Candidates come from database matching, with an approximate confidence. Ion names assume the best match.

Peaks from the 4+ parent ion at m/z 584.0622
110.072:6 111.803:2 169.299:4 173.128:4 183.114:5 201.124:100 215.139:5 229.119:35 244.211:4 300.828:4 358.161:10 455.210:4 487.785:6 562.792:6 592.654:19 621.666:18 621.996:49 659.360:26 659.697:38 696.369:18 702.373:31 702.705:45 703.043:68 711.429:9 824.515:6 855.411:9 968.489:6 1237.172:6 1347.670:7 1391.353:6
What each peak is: 711.429: y6; 824.515: y7; 592.654: y16³⁺; 621.666: y17³⁺; 659.360: y18³⁺; 702.373: y19³⁺; 229.119: b2; 358.161: b3; 201.124: a2; 110.072: imm H; 659.697: y18³⁺ isotope; 702.705: y19³⁺ isotope; 703.043: y19³⁺ 2nd isotope
Candidates:
* DLELSGDRGWSVGHLKAHLSR | high, 90%
Share of listed intensity explained: 74%
Bonds covered: 6 of 20
Protein: Homocysteine-responsive endoplasmic reticulum-resident ubiquitin-like domain member 1 protein (HERPUD1, Q15011)
Measured neutral mass: 2332.220 Da
Order taken from the database: D1-L2, G6-H14, K16-R21

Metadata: In terms of species, the sample is from Homo sapiens. Protease used: trypsin. Which fragmentation method? HCD.